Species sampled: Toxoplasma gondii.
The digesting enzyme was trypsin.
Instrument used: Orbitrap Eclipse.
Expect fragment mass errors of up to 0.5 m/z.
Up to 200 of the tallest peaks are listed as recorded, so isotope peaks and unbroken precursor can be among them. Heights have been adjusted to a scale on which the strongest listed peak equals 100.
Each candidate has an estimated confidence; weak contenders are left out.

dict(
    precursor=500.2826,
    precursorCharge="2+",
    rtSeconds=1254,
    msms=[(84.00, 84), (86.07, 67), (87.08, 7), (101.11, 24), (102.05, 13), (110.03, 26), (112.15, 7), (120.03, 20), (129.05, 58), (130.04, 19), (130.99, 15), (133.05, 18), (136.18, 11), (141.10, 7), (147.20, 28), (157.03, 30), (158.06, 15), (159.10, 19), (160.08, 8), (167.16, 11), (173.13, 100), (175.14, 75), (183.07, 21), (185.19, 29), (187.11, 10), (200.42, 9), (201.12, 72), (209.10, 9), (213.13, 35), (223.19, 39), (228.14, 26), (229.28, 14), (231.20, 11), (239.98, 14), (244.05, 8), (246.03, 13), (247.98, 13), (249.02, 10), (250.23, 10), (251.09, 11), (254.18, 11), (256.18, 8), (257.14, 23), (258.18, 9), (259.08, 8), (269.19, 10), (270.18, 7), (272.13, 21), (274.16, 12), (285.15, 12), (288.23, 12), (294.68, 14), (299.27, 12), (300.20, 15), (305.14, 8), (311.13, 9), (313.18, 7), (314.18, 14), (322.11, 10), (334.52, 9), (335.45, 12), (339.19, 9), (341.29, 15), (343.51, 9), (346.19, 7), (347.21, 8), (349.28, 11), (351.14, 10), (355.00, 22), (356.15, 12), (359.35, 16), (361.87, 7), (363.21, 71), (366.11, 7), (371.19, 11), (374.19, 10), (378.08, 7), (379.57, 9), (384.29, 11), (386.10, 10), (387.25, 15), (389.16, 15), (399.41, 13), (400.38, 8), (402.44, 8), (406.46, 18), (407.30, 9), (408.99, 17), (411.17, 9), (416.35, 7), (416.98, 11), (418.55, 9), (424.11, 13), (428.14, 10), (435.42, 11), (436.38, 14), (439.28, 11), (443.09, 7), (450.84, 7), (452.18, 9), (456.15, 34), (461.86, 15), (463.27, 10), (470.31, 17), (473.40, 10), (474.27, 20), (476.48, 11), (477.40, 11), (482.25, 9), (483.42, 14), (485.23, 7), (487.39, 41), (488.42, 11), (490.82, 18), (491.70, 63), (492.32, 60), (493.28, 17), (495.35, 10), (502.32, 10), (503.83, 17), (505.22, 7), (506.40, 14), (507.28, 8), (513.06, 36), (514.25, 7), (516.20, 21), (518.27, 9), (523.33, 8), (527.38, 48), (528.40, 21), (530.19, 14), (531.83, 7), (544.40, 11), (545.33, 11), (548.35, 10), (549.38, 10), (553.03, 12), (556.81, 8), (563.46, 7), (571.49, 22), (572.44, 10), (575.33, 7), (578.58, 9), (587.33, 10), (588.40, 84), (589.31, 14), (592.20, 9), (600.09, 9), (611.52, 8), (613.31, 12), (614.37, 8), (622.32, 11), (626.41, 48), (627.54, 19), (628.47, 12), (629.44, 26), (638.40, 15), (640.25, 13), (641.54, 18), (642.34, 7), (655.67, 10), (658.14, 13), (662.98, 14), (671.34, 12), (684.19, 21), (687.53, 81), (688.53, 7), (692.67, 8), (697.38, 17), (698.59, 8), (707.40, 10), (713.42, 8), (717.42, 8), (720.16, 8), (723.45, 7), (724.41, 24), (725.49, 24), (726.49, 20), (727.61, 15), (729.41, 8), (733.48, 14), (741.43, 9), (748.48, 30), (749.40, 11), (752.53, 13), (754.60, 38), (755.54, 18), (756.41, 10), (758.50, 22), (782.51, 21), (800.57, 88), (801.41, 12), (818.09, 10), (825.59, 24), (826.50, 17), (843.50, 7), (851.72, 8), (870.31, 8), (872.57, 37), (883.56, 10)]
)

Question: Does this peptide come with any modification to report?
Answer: No, there is none to report.

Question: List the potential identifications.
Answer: SSAGAVAPLAR (confidence 99%)

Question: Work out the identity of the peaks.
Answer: 175.14 is y1 or b2 | 86.07 is L/I immonium | 491.70 is p-H2O^2+ | 626.41 is y6 | 527.38 is y5 | 754.60 is y8 | 228.14 is b3-H2O or y2-H2O | 825.59 is y9 or b10 | 528.40 is y5 iso1 | 627.54 is y6 iso1 | 755.54 is y8 iso1 | 697.38 is y7 | 359.35 is y3 | 341.29 is y3-H2O | 285.15 is b4-H2O | 544.40 is b7 | 374.19 is b5 | 346.19 is a5

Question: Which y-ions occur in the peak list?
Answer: y3, y5, y6, y7 and y8.

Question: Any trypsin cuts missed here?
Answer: Count: 0.